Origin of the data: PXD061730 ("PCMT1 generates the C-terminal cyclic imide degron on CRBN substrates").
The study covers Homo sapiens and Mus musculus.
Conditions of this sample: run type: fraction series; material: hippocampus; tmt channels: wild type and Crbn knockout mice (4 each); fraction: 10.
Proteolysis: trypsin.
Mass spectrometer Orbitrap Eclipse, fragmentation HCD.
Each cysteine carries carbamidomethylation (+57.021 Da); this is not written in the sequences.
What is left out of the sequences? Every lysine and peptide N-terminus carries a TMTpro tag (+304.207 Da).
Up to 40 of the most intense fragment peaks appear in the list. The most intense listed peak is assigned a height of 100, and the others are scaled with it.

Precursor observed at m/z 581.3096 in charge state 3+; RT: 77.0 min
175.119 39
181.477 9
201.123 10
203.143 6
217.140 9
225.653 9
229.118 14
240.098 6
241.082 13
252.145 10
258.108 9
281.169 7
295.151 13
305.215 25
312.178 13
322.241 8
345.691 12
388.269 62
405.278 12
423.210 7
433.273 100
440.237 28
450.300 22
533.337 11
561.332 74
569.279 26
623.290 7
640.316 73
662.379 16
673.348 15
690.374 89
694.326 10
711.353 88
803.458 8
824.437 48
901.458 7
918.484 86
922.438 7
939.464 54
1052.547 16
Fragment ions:
433.273  b1
690.374  b3
711.353  y6
918.484  b5
561.332  b2
640.316  y5
939.464  y8
824.437  y7
175.119  y1
440.237  y3
569.279  y4
305.215  tag ion
662.379  a3
1052.547  y9
673.348  b3-NH3
229.118  internal-LD
295.151  y2-NH3
312.178  y2
405.278  a1
533.337  a2
201.123  internal-LD-CO
694.326  y6-NH3
258.108  internal-QE
803.458  b4
623.290  y5-NH3
901.458  b5-NH3
423.210  y3-NH3
922.438  y8-NH3
240.098  internal-QE-H2O
First choice: QQELDLAAEQHR (0.99)
Share of listed intensity explained: 85%
Bonds covered: 11 of 11
Observed mass: 1740.907 Da